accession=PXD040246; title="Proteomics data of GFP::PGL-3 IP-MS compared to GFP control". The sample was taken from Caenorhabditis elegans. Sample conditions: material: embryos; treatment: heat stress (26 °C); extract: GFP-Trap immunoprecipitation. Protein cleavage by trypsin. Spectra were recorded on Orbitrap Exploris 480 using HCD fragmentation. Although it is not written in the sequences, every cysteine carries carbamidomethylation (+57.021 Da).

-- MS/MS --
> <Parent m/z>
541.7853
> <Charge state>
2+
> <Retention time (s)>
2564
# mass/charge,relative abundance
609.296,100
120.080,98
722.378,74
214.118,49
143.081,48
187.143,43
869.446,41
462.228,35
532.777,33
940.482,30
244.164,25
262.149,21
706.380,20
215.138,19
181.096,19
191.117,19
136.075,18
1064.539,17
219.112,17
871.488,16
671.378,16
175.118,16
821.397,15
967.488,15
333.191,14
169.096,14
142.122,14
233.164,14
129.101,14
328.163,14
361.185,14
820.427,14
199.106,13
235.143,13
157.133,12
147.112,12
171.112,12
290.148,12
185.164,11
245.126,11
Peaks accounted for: F immonium (120.080); b(2)+ (143.081); y(1)+ (175.118); internal AF-CO (191.117); b(3)+ (214.118); internal AF (219.112); y(2)-NH3+ (245.126); y(2)+ (262.149); internal AAF (290.148); a(4)+ (333.191); b(4)+ (361.185); y(4)+ (462.228); parent-H2O++ (532.777); y(5)+ (609.296); y(6)+ (722.378); y(7)+ (869.446); y(8)+ (940.482)
Putative IDs: {"AAAFLFAESR": "99%"}
Modified residues: none | Chemical formula: C50H75N13O14 | Error: +0.4 ppm | Intensity explained: 62% | Backbone bonds with an ion: 7 of 9 | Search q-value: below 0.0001 | From protein: Kinesin like protein-15 (klp-15, Q9NL41) | Protein's organism: Caenorhabditis elegans | Stretches of unproven order: A7-E8